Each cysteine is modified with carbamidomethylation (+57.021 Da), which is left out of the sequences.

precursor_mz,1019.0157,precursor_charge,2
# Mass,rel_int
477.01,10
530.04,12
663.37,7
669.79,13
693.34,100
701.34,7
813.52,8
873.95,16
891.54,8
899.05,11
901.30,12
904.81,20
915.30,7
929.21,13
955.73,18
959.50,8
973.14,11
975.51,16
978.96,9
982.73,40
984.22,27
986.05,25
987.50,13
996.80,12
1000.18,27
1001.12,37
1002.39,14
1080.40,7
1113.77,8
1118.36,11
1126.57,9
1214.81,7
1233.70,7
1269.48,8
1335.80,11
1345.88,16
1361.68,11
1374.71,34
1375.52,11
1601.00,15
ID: VHTVLISTQHDETVTNDK (confidence 0.90)
PTMs: none | Elemental formula: C86H141N25O32 | Intensity explained: 18% | Cleavages seen: 5 of 17 | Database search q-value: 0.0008 | Precursor neutral mass: 2036.017 Da
Ions assigned: 477.01 y4 | 530.04 y9(2+) | 1374.71 y12 +STQ | 1601.00 y14 +LI | 901.30 y16(2+) +TV | 663.37 b6 | 1269.48 y11-18 | 1214.81 b11-17 | 1375.52 y12 13C

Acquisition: The sample was sourced from Ceratopteris richardii. The sample: run type: fraction series; material: frond extract; extract: native extract, size exclusion chromatography. Protein digestion was performed with trypsin. The instrument was Orbitrap Fusion. MS2 resolution: low (0.5 m/z tolerance).